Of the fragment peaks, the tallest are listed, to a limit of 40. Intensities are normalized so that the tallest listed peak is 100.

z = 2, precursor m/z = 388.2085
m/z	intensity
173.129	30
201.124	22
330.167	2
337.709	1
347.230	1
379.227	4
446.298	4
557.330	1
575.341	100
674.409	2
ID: TGWVNAK
Certainty: 60%
Observed mass: 774.402 Da
Marked peaks: 201.124 [y2-NH3]

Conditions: The sample under study is from Staphylococcus aureus. Recorded for this sample: strain: USA300 JE2; material: cells; medium: tryptic soy agar with 100 mM MgCl2; time: 24 h growth; extract: streptavidin enrichment of probe-labelled proteins. Digest: trypsin. The measurements used LTQ Orbitrap as the mass spectrometer and CID for fragmentation.